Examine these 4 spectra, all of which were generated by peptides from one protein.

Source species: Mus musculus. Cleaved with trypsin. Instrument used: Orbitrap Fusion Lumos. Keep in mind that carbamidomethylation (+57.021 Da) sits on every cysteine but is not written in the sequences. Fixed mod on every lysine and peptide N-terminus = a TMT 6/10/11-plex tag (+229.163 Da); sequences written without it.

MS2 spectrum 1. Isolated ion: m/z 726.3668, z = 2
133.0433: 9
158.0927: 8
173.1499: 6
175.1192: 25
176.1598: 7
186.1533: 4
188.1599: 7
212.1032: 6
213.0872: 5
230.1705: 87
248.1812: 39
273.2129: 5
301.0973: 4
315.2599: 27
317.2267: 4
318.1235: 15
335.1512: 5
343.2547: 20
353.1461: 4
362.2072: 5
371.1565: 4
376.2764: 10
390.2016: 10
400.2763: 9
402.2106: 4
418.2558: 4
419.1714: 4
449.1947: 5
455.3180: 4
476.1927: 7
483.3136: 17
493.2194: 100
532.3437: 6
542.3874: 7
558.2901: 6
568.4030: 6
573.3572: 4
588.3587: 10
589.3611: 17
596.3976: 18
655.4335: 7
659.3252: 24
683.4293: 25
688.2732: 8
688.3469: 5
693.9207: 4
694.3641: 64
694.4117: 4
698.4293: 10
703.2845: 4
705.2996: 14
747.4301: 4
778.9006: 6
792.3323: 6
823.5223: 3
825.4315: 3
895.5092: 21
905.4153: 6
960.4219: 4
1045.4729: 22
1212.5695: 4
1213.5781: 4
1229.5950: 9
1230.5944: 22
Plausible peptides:
- LGM[+15.9949]LSPDGTCR (99%)
Labelled peaks: 493.22 = y4; 230.17 = cleaved tag; 694.36 = precursor-CH4SO(2+); 315.26 = a1; 683.43 = b5-CH4SO; 175.12 = y1; 1045.47 = y10-CH4SO; 895.51 = b7-CH4SO; 343.25 = b1; 596.40 = b4-CH4SO; 483.31 = b3-CH4SO; 318.12 = y2-NH3; 705.30 = y6; 400.28 = b2; 133.04 = imm C(cam); 158.09 = y1-NH3; 688.27 = y6-NH3; 476.19 = y4-NH3; 792.33 = y7; 905.42 = y8; 335.15 = y2; 419.17 = y3-NH3; 747.43 = b5; 371.16 = internal-PDGT

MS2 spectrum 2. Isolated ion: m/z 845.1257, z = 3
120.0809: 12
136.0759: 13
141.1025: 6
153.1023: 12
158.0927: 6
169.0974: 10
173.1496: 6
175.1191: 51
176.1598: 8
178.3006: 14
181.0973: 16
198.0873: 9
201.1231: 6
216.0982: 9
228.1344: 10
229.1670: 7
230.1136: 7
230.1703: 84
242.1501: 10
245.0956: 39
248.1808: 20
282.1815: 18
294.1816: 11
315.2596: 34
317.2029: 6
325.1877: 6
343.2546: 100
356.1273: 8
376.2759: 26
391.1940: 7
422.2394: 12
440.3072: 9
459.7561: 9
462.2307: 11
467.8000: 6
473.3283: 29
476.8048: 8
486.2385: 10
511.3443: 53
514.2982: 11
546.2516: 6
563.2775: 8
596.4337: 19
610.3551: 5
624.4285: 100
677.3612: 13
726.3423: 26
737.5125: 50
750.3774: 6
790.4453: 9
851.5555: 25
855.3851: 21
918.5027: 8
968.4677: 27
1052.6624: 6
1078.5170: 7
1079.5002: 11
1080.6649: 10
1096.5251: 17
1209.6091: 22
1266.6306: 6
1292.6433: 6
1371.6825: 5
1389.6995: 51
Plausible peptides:
- IPALLNTQPM[+15.9949]LQLEYTATDR (99%)
Labelled peaks: 624.43 = b4; 343.25 = b1; 230.17 = cleaved tag; 511.34 = b3; 1389.70 = y12-CH4SO; 175.12 = y1; 737.51 = b5; 245.10 = internal-PM[+15.9949]; 315.26 = a1; 968.47 = y8; 726.34 = y6; 851.56 = b6; 1209.61 = y10; 855.39 = y7; 596.43 = a4; 282.18 = internal-PAL; 1096.53 = y9; 136.08 = imm Y; 462.23 = y4; 1079.50 = y9-NH3; 169.10 = internal-PA; 1080.66 = b8; 228.13 = internal-LN; 242.15 = internal-LQ; 486.24 = internal-QPM[+15.9949]L; 198.09 = internal-NT-H2O; 216.10 = internal-NT; 440.31 = b2; 563.28 = y5; 1078.52 = y9-H2O; 391.19 = y3; 230.11 = internal-TQ; 1052.66 = a8; 141.10 = internal-PA-CO; 158.09 = y1-NH3; 546.25 = y5-NH3; 1292.64 = y11-CH4SO; 610.36 = internal-PALLNT

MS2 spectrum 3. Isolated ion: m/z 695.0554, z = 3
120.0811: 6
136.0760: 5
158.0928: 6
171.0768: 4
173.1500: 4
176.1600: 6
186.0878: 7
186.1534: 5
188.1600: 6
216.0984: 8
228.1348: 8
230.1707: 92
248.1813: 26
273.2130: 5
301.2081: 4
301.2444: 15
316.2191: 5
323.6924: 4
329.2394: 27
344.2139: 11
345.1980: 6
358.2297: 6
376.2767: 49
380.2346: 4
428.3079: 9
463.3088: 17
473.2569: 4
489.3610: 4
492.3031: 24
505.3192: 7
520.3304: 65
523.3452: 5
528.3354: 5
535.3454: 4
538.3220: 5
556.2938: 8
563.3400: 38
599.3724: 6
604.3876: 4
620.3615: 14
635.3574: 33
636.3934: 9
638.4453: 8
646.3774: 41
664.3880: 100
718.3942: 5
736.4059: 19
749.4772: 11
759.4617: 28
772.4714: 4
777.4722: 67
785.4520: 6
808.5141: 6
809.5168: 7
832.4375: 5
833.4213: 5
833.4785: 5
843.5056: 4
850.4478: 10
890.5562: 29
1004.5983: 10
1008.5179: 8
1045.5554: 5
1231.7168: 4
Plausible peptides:
- VYATILNAGTNTDGSK (99%)
Labelled peaks: 664.39 = b4; 230.17 = cleaved tag; 777.47 = b5; 520.33 = y3; 376.28 = y1; 646.38 = b4-H2O; 563.34 = b3; 635.36 = y4; 890.56 = b6; 759.46 = b5-H2O; 329.24 = b1; 492.30 = b2; 736.41 = y5; 463.31 = y2; 301.24 = a1; 749.48 = a5; 850.45 = y6; 1004.60 = b7; 636.39 = a4; 216.10 = internal-TN; 1008.52 = y8; 228.13 = internal-LN; 186.09 = internal-NA; 158.09 = internal-NA-CO; 833.42 = y6-NH3; 832.44 = y6-H2O; 136.08 = imm Y; 718.39 = y5-H2O; 535.35 = a3

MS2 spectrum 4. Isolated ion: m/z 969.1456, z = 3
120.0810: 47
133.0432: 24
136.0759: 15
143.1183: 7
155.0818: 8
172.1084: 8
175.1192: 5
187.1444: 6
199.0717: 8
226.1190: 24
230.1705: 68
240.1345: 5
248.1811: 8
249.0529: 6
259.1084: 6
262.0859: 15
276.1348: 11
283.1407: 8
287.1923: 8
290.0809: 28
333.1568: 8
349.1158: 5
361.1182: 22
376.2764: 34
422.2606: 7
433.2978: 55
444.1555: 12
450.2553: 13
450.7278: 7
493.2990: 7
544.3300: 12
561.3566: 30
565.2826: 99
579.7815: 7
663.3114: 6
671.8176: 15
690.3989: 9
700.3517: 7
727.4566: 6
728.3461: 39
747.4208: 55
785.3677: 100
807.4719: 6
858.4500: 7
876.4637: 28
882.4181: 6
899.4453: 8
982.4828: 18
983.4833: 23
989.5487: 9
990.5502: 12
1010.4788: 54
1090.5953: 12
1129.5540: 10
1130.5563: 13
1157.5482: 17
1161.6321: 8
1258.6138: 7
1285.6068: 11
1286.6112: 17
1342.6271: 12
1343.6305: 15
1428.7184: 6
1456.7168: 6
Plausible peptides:
- GYDYGPQFQGICEATLEGEQGK (99%)
Labelled peaks: 785.37 = b5; 565.28 = b3; 230.17 = cleaved tag; 433.30 = y2; 747.42 = y5; 1010.48 = b7; 120.08 = imm F; 728.35 = b4; 376.28 = y1; 561.36 = y3; 876.46 = y6; 290.08 = internal-CE; 226.12 = internal-PQ; 133.04 = imm C(cam); 361.12 = internal-CEA; 982.48 = a7; 1157.55 = b8; 1286.61 = b9 iso1; 136.08 = imm Y; 262.09 = internal-CE-CO; 1343.63 = b10 iso1; 1130.56 = a8 iso1; 450.26 = b2; 1090.60 = y8; 544.33 = y3-NH3; 1342.63 = b10; 1285.61 = b9; 276.13 = internal-QF; 1129.55 = a8; 690.40 = y4; 989.55 = y7; 155.08 = internal-GP; 333.16 = internal-FQG; 1161.63 = y9; 283.14 = internal-GPQ; 287.19 = b1; 422.26 = a2; 700.35 = a4; 858.45 = y6-H2O; 882.42 = b6

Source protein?
Fatty acid synthase (Fasn, P19096).